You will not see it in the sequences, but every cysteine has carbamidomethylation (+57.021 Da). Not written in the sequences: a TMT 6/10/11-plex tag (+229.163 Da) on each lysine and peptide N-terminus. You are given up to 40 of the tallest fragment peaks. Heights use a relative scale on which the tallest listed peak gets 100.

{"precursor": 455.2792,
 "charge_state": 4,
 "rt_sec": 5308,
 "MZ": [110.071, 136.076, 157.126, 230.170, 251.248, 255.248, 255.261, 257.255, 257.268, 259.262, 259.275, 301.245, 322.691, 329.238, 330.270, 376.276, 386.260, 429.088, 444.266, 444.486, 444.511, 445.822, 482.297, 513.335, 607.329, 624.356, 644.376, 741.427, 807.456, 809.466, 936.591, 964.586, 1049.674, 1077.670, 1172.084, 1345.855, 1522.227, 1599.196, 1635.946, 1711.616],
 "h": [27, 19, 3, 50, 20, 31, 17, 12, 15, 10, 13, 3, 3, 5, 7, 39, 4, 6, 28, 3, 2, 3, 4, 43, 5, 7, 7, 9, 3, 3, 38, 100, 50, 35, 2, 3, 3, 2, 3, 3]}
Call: VDYKLPMHK, very high, 99%
Molecular formula: C76[13C]12H143N16[15N]3O19S; Monoisotopic mass: 1817.0842 Da; Precursor mass error: +1.9 ppm; Intensity explained: 72%; Cleavages seen: 8 of 8; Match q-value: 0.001; Observed mass: 1817.088 Da; Order not fixed by the main ion series: none
Fragment matches: 110.071 is immonium H, 136.076 is immonium Y, 230.170 is tag ion, 301.245 is a1, 322.691 is y3++, 329.238 is b1, 376.276 is y1, 444.266 is b2, 513.335 is y2, 607.329 is b3, 644.376 is y3, 741.427 is y4, 936.591 is a4, 964.586 is b4, 1049.674 is a5, 1077.670 is b5

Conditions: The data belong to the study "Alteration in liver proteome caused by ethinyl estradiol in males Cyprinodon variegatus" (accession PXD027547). The sample derives from Cyprinodon variegatus. Conditions of this sample: run type: fraction series; material: liver; sex: male; TMT mix: 5 ethinyl estradiol 100 ng/L pools and 5 solvent control (DMSO) pools; time: 7 days exposure. The digesting enzyme was trypsin. The experiment used LTQ Orbitrap Elite as its mass spectrometer.